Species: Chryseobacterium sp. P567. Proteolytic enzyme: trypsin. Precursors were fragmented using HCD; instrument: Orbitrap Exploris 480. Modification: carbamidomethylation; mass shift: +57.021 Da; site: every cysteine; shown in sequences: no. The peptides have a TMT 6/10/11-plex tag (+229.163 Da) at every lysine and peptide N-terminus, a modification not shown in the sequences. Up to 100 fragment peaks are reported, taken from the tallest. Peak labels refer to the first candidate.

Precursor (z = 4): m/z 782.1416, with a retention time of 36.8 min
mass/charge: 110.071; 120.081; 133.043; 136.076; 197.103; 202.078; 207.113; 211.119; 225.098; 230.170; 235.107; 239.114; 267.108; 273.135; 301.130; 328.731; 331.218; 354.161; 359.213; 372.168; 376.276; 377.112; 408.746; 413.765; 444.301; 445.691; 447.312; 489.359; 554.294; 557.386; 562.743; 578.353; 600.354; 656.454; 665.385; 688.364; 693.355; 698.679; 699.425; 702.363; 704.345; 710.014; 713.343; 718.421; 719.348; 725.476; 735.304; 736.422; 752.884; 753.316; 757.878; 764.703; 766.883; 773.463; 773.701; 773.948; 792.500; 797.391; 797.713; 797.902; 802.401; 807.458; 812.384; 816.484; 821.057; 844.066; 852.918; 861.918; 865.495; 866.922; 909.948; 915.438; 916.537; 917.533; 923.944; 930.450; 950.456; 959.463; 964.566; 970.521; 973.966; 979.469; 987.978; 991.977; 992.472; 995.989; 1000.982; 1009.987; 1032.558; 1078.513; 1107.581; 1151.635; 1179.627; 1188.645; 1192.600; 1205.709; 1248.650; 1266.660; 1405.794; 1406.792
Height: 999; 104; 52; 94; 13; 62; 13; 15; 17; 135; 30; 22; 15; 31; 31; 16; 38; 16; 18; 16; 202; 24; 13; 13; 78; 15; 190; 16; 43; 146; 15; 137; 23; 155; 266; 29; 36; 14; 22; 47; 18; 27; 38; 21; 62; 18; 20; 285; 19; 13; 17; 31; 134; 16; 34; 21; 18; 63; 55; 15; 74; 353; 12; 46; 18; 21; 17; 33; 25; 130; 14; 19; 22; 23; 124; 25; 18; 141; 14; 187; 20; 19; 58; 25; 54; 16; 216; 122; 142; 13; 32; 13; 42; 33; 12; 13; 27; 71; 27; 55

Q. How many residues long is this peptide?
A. It has 24 residues.

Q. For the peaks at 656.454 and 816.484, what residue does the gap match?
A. Observed 160.030, residue mass 160.031, matched to cysteine (C) with carbamidomethylation.

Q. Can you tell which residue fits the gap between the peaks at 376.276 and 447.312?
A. The gap is 71.036, which matches alanine (A), residue mass 71.037.

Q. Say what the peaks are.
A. Imm-H = 110.071 | Imm-F = 120.081 | Imm-C(cam) = 133.043 | Imm-Y = 136.076 | int. SH-28 = 197.103 | int. FS-28 = 207.113 | int. TH-28 = 211.119 | int. SH = 225.098 | intact tag = 230.170 | int. FS = 235.107 | int. TH = 239.114 | int. HE = 267.108 | int. HY-28 = 273.135 | int. HY = 301.130 | b1 = 331.218 | int. FSH = 372.168 | y1 = 376.276 | int. CTD = 377.112 | b2 = 444.301 | y2 = 447.312 | y8^2 = 554.294 | b3 = 557.386 | y3 = 578.353 | b4 = 656.454 | y4 = 665.385 | b10-18^2 = 693.355 | b10^2 = 702.363 | b17^3 = 719.348 | y5 = 736.422 | b11-18^2 = 757.878 | b11^2 = 766.883 | b18^3 = 773.701 | y13^2 = 797.391 | b12^2 = 802.401 | y6 = 807.458 | b5 = 816.484 | b20^3 = 821.057 | y14-18^2 = 852.918 | y14^2 = 861.918 | b13^2 = 866.922 | b14-17^2 = 915.438 | b6 = 917.533 | b14^2 = 923.944 | y15^2 = 930.450 | b15-18^2 = 950.456 | b15^2 = 959.463 | y7 = 970.521 | y16^2 = 973.966 | b16-18^2 = 1000.982 | b16^2 = 1009.987 | b7 = 1032.558 | b17^2 = 1078.513 | y8 = 1107.581 | a8 = 1151.635 | b8 = 1179.627 | b9-18 = 1248.650 | b9 = 1266.660

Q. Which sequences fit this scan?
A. TIIVCTDFSHEAENATHYAASMAK (prob. 99%)

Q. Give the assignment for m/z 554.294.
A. Peak m/z 554.294 -> y8^2: the last 8 residues (HYAASMAK), charge 2+.